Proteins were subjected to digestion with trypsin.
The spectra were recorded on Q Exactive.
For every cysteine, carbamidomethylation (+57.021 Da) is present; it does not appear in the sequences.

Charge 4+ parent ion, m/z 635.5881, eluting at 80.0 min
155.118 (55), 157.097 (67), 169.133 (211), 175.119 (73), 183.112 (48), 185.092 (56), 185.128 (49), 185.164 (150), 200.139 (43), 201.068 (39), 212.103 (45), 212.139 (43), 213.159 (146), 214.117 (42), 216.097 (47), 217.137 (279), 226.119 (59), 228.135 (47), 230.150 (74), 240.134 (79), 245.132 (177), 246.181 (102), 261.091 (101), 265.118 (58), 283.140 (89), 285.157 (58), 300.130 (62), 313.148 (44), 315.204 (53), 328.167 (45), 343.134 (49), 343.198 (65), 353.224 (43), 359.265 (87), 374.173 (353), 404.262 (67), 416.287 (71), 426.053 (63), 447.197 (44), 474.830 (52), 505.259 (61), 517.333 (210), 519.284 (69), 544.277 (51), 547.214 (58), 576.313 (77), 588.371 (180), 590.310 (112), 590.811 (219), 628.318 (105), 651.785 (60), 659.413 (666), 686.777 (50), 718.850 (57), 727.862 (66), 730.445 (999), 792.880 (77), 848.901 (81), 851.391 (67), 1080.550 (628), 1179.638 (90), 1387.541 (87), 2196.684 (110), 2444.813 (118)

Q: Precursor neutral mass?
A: 2538.323 Da, i.e. (m/z − 1.00728) × 4.

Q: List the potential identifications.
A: TKEQASHLGGAVMSGAGNIAAATGLVK (prob. 99%)

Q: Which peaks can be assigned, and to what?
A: 185.128 [internal-IA]; 185.164 [internal-LV-28]; 200.139 [internal-NI-28]; 212.139 [b2-18]; 213.159 [internal-LV]; 214.117 [internal-AAA]; 216.097 [internal-SGA]; 228.135 [internal-NI]; 230.150 [b2]; 246.181 [y2]; 285.157 [internal-GNI]; 300.130 [internal-GAGN]; 343.198 [internal-ATGL]; 359.265 [y3]; 416.287 [y4]; 505.259 [b10^2]; 517.333 [y5]; 588.371 [y6]; 590.310 [b12^2]; 659.413 [y7]; 718.850 [b15-18^2]; 727.862 [b15^2]; 730.445 [y8]; 848.901 [b18^2]; 1080.550 [b11]

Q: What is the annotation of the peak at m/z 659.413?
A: The peak at m/z 659.413 is the ion y7, which here means the last 7 residues (AATGLVK), charge 1+.

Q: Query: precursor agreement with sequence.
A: The calculated m/z is 635.5879, so the error is +0.3 ppm.

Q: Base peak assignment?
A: m/z 730.445, ion y8, the last 8 residues (AAATGLVK), charge 1+.